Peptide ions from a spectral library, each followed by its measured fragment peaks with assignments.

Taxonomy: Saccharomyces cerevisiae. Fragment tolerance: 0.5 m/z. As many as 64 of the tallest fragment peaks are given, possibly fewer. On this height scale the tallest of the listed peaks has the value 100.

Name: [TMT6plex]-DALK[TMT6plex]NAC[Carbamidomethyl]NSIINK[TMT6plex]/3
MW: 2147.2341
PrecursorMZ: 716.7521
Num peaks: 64
230.2 7
345.2 6 b1
376.2 10 y1
389.3 7
490.4 18 y2
491.3 5 y2 isotope
501.1 11 b5 2+
522.5 7
536.3 6 b6 2+
537.0 6
572.8 8
581.5 6
603.4 26 y3
604.4 7 y3 isotope
614.4 7
616.4 13 b7 2+
621.6 5
630.3 57
649.2 14
673.7 34 b8 2+
682.3 5
684.5 6
687.0 18
690.3 9
695.5 55
696.9 8
698.5 7 y4-H2O
699.4 8 y4-NH3
701.1 17
702.7 41
705.3 25
708.3 15
711.3 27
737.1 6
739.3 6
742.9 6
751.5 39
759.5 8
765.0 18
773.7 29 b10 2+
778.4 5
803.5 12 y5
817.0 8
830.3 20 b11 2+
859.9 7
867.4 9 y11 2+
881.5 29
887.1 8 b12 2+
888.0 8
891.4 26
892.5 5
893.6 5
902.9 21 y12 2+
910.3 15
917.6 7 y6
923.1 14
932.0 13
960.7 28
979.5 7
988.3 33
989.7 12
996.2 27
997.0 54
998.1 100
Match probability: 0.99

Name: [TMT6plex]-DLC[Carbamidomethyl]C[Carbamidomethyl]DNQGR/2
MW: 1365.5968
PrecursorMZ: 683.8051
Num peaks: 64
221.0 3
267.0 4
340.9 55
345.0 14 b1
355.0 28
428.9 100
457.2 7
458.3 8 b2
474.1 55 y4
475.3 4 y4 isotope
568.1 5
579.0 3
596.9 3
616.8 5
618.1 7 b3
620.4 3
623.5 3
633.7 5
636.6 6
638.4 13
643.6 4
644.6 3
647.6 4
648.3 4
650.9 3
651.9 9
652.7 4
657.8 4
662.4 4
663.4 5
665.0 4
665.8 34
666.5 11
667.4 4
673.7 6
674.4 18 precursor-H2O 2+
675.2 28
676.3 3
692.5 4
693.4 5
701.4 6
702.2 5
719.6 4
749.5 4
795.4 3
893.3 76 b5
894.5 13 b5 isotope
909.2 5 y7
910.0 4
1007.2 4 b6
1022.2 19 y8
1023.1 4 y8 isotope
1135.3 7 b7
1137.3 4
1138.5 3
1192.4 7 b8
1208.3 3
1209.3 14
1210.3 9
1211.0 4
1211.6 3
1212.4 7
1213.5 4
1326.6 3
Match probability: 0.99

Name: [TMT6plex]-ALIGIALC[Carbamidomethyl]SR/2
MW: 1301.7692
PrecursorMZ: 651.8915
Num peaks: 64
230.3 9
245.3 5
248.3 4
262.0 5
273.3 10 a1
301.2 34 b1
341.0 5
342.1 9
355.0 5
356.0 5
386.2 13 a2
387.2 4
405.2 6 y3-NH3
414.3 40 b2
429.1 20
430.1 30
499.2 5
508.3 5
515.9 9
527.3 41 b3
535.3 6 y4
538.1 21
558.0 7
563.1 7
565.0 9
571.8 6
578.1 5
584.3 17 b4
593.8 5
602.0 5
605.3 5
606.3 56 y5
607.8 12
614.1 5
616.0 12
619.9 4
628.7 7
630.7 17
631.9 7
633.9 99
635.2 19
641.3 7
642.9 100 precursor-H2O 2+
669.5 26
670.2 12
697.4 25 b5
698.3 8 b5 isotope
719.4 7 y6
768.6 29 b6
776.3 60 y7
777.2 9 y7 isotope
788.0 6
881.6 24 b7
889.5 39 y8
890.5 5 y8 isotope
898.7 7
1002.6 33 y9
1041.7 9 b8
1073.6 15
1144.5 12
1145.6 17
1146.5 9
1147.5 12
1148.6 9
Match probability: 0.99

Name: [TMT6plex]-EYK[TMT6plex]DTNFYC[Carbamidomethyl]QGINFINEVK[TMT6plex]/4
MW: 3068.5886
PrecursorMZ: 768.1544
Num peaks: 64
376.2 10 y1
461.1 2
475.2 11 y2
515.4 2
546.4 5
604.4 4 y3
622.3 2
623.0 2
652.8 2
655.4 8
660.7 3
679.0 3
695.8 2
698.8 4
701.5 6
707.1 3
707.8 2
711.2 5
713.5 2
718.5 15 y4
719.6 5 y4 isotope
730.7 2
734.0 11
736.9 2
737.8 6
740.3 20
741.8 3
745.4 2
746.3 2
747.2 100
750.4 4
752.3 5
753.1 3
757.1 2
759.3 4
760.7 2
779.4 3
784.9 7
814.4 3
817.0 3
831.5 4
835.4 9
840.6 2
846.1 2
860.1 3
866.0 37 b17 3+
867.5 4
878.8 2
879.7 25 b3
892.2 4
893.4 3
899.0 10
904.7 4
920.8 3
930.7 3
933.3 5
936.5 2
948.1 2
989.9 10 b12 2+
1046.4 3
1047.5 3
1120.3 9 b14 2+
1176.8 6
1177.6 3
Match probability: 0.99